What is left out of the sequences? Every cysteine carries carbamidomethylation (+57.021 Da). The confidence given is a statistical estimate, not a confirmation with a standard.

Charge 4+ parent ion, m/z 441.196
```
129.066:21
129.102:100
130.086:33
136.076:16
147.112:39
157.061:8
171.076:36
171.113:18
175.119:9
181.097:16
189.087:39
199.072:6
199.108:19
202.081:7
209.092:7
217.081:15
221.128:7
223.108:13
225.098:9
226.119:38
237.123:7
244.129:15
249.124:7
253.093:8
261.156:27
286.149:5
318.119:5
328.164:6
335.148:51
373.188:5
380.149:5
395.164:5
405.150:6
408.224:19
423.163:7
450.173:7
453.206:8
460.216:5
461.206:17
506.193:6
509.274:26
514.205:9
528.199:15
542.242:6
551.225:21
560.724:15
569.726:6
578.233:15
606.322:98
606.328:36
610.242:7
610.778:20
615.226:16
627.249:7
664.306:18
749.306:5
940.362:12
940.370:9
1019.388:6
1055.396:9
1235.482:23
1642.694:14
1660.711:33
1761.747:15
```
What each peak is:
147.112 y1 +K
261.156 y2 +N
408.224 y3 +F
509.274 y4 +T
606.322 y5 +P
542.242 y9^2
610.778 y10^2 +H
453.206 y11^3 +H
1660.711 y14 +DTS
217.081 b2 +TD
1019.388 b9
627.249 b11^2 +HP
129.102 y1-H2O
130.086 y1-NH3
244.129 y2-NH3
1642.694 y14-H2O
199.072 b2-H2O
569.726 b10-H2O^2
1235.482 b11-H2O
189.087 a2
1761.747 precursor
460.216 PTFN internal
Putative IDs: {"TDTSHHD(-h2o)QDHPTFNK": "45%", "TDTSHHDQD(-h2o)HPTFNK": "45%", "none of these": "10%"}
Same sequence; the site is what is uncertain.
Protein match: Alpha-1-antitrypsin (SERPINA1, P01009)

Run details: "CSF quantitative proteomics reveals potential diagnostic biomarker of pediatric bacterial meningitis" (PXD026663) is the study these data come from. Organism of origin: Homo sapiens. Conditions of this sample: material: cerebrospinal fluid. Proteolysis: trypsin. MS used: Q Exactive. The peak lists were processed by MaxQuant, which moves fragments of known charge to their 1+ m/z.